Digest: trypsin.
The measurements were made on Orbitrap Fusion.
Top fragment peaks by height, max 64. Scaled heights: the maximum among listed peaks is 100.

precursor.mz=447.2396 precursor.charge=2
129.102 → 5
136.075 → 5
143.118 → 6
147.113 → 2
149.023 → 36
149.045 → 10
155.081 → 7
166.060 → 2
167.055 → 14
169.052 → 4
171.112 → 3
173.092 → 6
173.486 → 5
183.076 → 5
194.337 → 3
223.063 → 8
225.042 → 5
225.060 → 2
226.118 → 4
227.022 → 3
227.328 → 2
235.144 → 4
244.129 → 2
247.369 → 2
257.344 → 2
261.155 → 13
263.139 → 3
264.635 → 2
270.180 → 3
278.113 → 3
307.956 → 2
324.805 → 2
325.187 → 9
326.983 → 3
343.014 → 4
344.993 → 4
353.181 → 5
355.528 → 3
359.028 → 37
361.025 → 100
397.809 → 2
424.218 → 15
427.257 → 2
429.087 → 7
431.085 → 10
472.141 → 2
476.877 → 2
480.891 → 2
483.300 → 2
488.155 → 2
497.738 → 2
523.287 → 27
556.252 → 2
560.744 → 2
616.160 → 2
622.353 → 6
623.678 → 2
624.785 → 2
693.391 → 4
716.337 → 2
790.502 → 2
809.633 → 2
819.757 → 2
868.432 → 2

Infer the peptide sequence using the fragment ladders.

The precursor sits at m/z 447.2396 with charge 2+, so the neutral mass is 892.465 Da.

Start at 19.018 (water plus a proton) and follow the y series from the C-terminus:
y1 147.113: +128.095 = K
y2 261.155: +114.042 = N
y3 424.218: +163.063 = Y
y4 523.287: +99.069 = V
y5 622.353: +99.066 = V
y6 693.391: +71.038 = A
Taking the last y ion from MH+ leaves 200.08 = a gap that may be A + E, or C + P (this step gives no order)

Combined: (200.08 Da)AVVYNK. These steps give only the mass of each gap.

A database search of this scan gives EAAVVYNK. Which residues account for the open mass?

- EA: calculated 200.080, observed 200.08
Peptide mass: 892.465 Da (calculated).

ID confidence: confident
Assigned peaks: 129.10 [y1-H2O], 136.08 [imm Y], 147.11 [y1], 173.09 [a2], 183.08 [b2-H2O], 244.13 [a3], 261.16 [y2], 270.18 [AVV internal], 353.18 [b4-H2O], 424.22 [y3], 523.29 [y4], 622.35 [y5], 693.39 [y6]